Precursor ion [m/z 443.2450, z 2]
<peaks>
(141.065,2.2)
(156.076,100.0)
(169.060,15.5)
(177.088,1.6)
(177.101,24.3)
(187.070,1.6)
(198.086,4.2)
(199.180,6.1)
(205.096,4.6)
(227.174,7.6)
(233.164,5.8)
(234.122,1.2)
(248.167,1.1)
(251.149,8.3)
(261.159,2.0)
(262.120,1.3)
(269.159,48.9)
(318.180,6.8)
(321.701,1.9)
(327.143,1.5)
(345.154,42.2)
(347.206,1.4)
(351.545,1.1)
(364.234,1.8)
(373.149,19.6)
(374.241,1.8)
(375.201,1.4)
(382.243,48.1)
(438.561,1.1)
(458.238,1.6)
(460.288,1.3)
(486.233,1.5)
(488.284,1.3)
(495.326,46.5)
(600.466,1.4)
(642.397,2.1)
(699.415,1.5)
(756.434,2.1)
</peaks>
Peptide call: EGGFLLLH (confident, 99%)
Modified residues: none | Backbone bonds with an ion: 7 of 7 | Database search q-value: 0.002 | Species: Homo sapiens | Observed mass: 884.475 Da | Stretches of unproven order: none
Explained peaks:
<peaks>
(141.065,2.2) <none>
(156.076,100.0) <y_1>
(169.060,15.5) <b_2-H2O>
(177.088,1.6) <none>
(177.101,24.3) <GF-CO internal>
(187.070,1.6) <b_2>
(198.086,4.2) <none>
(199.180,6.1) <LL-CO internal>
(205.096,4.6) <GF internal>
(227.174,7.6) <LL internal>
(233.164,5.8) <FL-CO internal>
(234.122,1.2) <none>
(248.167,1.1) <y_4²⁺>
(251.149,8.3) <y_2-H2O>
(261.159,2.0) <FL internal>
(262.120,1.3) <GGF internal>
(269.159,48.9) <y_2>
(318.180,6.8) <GFL internal>
(321.701,1.9) <y_5²⁺>
(327.143,1.5) <none>
(345.154,42.2) <none>
(347.206,1.4) <none>
(351.545,1.1) <none>
(364.234,1.8) <y_3-H2O>
(373.149,19.6) <b_4-H2O>
(374.241,1.8) <FLL internal>
(375.201,1.4) <GGFL internal>
(382.243,48.1) <y_3>
(438.561,1.1) <none>
(458.238,1.6) <none>
(460.288,1.3) <none>
(486.233,1.5) <b_5-H2O>
(488.284,1.3) <none>
(495.326,46.5) <y_4>
(600.466,1.4) <none>
(642.397,2.1) <y_5>
(699.415,1.5) <y_6>
(756.434,2.1) <y_7>
</peaks>

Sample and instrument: Organism: Homo sapiens. Sample details: strain: HCT116; material: cells; treatment: doxorubicin and biotin; dose: doxorubicin 1 µM; biotin 50 µM; time: 24 h; medium: McCoy's 5A with dialyzed FBS; extract: streptavidin enrichment of biotinylated proteins. Digestion enzyme: trypsin. Recorded on Q Exactive. Fragment peaks have been charge-reduced to 1+ wherever their charge could be determined.